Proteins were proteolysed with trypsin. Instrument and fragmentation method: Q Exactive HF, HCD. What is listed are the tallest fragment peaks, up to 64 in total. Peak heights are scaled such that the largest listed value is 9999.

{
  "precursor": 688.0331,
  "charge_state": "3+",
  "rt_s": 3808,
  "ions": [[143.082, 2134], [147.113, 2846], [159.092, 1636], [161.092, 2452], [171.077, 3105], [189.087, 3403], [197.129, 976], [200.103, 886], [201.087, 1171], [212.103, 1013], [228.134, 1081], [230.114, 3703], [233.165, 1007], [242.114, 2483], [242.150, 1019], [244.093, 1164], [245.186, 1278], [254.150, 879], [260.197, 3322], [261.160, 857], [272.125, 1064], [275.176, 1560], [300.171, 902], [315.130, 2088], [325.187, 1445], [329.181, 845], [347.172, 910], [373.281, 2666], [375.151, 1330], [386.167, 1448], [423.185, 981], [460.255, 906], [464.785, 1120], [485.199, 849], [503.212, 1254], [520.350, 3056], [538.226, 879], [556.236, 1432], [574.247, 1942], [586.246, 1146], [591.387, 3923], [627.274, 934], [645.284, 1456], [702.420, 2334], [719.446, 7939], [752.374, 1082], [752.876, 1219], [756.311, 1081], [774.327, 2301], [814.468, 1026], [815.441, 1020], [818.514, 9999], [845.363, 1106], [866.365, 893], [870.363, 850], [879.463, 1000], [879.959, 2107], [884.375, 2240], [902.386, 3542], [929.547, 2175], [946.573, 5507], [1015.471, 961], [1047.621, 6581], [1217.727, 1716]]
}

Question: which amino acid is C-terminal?
Lysine, K.

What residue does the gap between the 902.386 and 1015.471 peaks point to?
A residue mass of 113.084, that of leucine or isoleucine (L/I), matches the observed gap of 113.085.

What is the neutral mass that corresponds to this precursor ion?
The value is 2061.077 Da, the product of (m/z − 1.00728) and 3.

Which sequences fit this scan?
STADQAAEAGLTQVQAFLLK [0.99]

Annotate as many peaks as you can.
internal AA (143.082); y1 (147.113); a2 (161.092); b2-18 (171.077); b2 (189.087); internal QA (200.103); internal AE (201.087); internal TQ-18 (212.103); internal QV (228.134); internal TQ (230.114); internal FL-28 (233.165); b3-18 (242.114); internal AGL (242.150); internal DQ (244.093); y2 (260.197); internal FL (261.160); internal AAE (272.125); internal ADQ (315.130); internal TQV (329.181); internal QAF (347.172); y3 (373.281); b4 (375.151); internal ADQA (386.167); internal QAFL (460.255); b5-18 (485.199); b5 (503.212); y4 (520.350); b6-18 (556.236); b6 (574.247); y5 (591.387); b7-18 (627.274); b7 (645.284); y6-17 (702.420); y6 (719.446); b8-18 (756.311); b8 (774.327); y7 (818.514); b9 (845.363); b10-18 (884.375); b10 (902.386); y8-17 (929.547); y8 (946.573); b11 (1015.471); y9 (1047.621); y11 (1217.727)

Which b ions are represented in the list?
b2, b4, b5, b6, b7, b8, b9, b10 and b11.

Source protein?
Sll1268 protein (sll1268, P73549), residues 70 to 89.

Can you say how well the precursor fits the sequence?
The m/z should be 688.0320 in theory, so the error is +1.6 ppm.